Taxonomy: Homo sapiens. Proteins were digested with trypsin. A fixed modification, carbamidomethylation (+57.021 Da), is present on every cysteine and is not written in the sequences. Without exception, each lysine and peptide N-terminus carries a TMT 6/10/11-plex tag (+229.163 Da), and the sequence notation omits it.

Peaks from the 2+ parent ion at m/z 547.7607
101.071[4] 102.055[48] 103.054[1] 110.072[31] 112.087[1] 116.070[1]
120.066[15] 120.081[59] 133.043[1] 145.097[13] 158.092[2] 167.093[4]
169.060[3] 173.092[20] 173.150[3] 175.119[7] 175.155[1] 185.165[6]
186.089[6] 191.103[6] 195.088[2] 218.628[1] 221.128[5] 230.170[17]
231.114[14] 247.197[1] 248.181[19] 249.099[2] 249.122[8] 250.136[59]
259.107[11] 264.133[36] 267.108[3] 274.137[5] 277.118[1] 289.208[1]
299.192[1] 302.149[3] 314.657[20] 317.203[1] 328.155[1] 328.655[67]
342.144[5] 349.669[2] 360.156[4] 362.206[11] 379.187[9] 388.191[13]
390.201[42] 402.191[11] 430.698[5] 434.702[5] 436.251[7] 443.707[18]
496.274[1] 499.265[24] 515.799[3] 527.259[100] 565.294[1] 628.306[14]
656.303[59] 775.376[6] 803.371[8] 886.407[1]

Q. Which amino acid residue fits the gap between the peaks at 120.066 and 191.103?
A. It works out to 71.037, which fits alanine (A) (residue mass 71.037).

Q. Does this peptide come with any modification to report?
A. No modifications to list.

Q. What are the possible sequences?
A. {"CHEFTAT": 0.98}

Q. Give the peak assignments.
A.
* 102.06 = y1-H2O
* 110.07 = immonium H
* 120.07 = y1
* 120.08 = immonium F
* 133.04 = immonium C(cam)
* 173.09 = y2-H2O
* 191.10 = y2
* 221.13 = int FT-CO
* 230.17 = whole tag
* 231.11 = int FT-H2O
* 249.10 = int HE-H2O
* 249.12 = int FT
* 259.11 = int EF-H2O
* 267.11 = int HE
* 274.14 = y3-H2O
* 277.12 = int EF
* 362.21 = a1
* 390.20 = b1
* 402.19 = b4++
* 443.71 = b5-H2O++
* 499.27 = a2
* 527.26 = b2
* 628.31 = a3
* 656.30 = b3
* 775.38 = a4
* 803.37 = b4
* 886.41 = b5-H2O

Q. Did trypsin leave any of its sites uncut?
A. Missed cleavages: none.

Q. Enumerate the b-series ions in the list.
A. b1, b2, b3 and b4.